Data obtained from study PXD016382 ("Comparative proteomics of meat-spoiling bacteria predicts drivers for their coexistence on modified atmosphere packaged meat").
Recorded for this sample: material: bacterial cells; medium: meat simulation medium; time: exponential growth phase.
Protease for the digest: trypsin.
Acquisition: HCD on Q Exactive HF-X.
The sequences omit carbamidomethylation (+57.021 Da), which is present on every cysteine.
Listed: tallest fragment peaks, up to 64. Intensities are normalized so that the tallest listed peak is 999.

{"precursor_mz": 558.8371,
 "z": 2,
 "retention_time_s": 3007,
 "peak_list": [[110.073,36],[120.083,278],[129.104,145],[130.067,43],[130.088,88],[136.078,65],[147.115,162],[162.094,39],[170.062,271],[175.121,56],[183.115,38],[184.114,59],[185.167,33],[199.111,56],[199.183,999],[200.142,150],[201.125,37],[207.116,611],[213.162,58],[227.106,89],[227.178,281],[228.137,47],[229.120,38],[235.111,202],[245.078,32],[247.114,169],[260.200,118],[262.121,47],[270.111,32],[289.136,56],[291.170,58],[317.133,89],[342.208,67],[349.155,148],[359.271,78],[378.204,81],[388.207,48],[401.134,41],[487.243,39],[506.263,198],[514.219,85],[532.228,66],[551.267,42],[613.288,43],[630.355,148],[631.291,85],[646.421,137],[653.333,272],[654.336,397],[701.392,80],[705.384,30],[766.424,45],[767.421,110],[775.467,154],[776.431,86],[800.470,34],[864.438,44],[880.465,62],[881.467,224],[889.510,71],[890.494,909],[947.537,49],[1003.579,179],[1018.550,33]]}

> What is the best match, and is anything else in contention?
  LLDESSLVLK | 0.99

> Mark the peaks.
- a2, 199.183
- y8, 890.494
- b2, 227.178
- y9, 1003.579
- y1, 147.115
- y7, 775.467
- y1-H2O, 129.104
- y6, 646.421
- y2, 260.200
- y1-NH3, 130.088
- y3, 359.271
- b3, 342.208
Looks chimeric with: SFNIFGASGSK [z=2] - b2 235.111, y3 291.170, b3 349.155, y4 378.204, y6 506.263, y7 653.333, y8 766.424, y9 880.465